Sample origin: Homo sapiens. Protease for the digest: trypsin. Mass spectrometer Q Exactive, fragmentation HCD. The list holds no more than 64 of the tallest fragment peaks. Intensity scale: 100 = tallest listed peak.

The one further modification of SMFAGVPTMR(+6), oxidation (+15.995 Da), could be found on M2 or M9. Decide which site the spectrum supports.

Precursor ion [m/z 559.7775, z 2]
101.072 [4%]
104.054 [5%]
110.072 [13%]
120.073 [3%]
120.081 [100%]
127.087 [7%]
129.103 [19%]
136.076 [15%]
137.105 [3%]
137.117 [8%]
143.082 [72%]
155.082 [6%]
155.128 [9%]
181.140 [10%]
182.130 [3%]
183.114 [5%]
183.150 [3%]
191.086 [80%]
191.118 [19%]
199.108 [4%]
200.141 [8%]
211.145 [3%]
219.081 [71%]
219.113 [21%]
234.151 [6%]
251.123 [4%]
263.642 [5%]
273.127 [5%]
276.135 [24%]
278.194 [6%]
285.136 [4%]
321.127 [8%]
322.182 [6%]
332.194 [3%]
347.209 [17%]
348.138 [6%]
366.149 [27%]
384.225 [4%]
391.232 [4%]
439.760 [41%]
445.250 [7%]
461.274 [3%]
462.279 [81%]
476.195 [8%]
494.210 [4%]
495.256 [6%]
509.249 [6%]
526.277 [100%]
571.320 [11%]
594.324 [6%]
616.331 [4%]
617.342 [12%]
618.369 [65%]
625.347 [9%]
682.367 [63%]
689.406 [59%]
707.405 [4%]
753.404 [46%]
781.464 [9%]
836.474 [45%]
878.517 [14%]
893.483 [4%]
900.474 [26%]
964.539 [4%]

Site assignment: M9 (SMFAGVPTM(ox)R(+6)). M9 accounts for b2+ at 219.081, y4+ at 526.277 and y6+ at 682.367, which M2 cannot do.

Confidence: 99%
Fragment matches: 104.054: imm. M | 120.081: imm. F | 181.140: y1+ | 191.086: a2+ | 191.118: int. FA-CO | 199.108: int. PT | 219.081: b2+ | 219.113: int. FA | 276.135: int. FAG | 348.138: b3-H2O+ | 366.149: b3+ | 462.279: y4-CH4SO+ | 476.195: b5-H2O+ | 494.210: b5+ | 509.249: y4-NH3+ | 526.277: y4+ | 618.369: y6-CH4SO+ | 625.347: y5+ | 682.367: y6+ | 689.406: y7-CH4SO+ | 753.404: y7+ | 836.474: y8-CH4SO+ | 900.474: y8+